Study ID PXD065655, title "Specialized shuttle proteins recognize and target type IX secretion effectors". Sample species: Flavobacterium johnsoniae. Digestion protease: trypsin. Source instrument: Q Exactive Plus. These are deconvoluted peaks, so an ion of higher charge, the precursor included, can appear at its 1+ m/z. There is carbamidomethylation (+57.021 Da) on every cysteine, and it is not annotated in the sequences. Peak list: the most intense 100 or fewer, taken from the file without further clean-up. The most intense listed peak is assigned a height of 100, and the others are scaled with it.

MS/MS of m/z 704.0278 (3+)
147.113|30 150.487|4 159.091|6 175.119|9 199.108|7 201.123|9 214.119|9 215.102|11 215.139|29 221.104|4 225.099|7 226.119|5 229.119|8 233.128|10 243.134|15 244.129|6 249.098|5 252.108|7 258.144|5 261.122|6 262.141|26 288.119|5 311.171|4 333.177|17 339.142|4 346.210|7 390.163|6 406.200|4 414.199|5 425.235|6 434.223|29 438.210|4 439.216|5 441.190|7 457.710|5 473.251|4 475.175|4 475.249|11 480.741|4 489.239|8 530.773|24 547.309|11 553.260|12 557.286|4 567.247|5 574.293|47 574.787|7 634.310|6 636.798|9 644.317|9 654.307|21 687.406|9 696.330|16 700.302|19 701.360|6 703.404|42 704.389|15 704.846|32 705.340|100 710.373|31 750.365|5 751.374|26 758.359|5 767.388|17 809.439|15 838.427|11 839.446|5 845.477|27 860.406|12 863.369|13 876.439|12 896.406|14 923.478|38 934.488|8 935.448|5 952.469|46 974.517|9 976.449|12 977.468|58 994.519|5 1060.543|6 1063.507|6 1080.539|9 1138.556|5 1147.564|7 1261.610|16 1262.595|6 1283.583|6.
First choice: LEYKNDLPYEGTLVEAQK
P(correct): 99%
Formula: C95H148N22O32 | Error: -0.7 ppm | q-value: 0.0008 | Protein: Antitoxin component YwqK of the YwqJK toxin-antitoxin module (SAMN05444388_10951, A0A1M5RYM3) | Order not fixed by the main ion series: L1-E2, K4-L7, P8-Y9, G11-T12, L13-V14, A16-Q17
Peak labels: 147.11 [y1], 346.21 [y3], 475.25 [y4], 687.41 [y6], 845.48 [y8], 974.52 [y9], 934.49 [y16^2], 243.13 [b2], 406.20 [b3], 876.44 [b7], 258.14 [y2-NH3], 557.29 [y5-NH3], 215.14 [a2]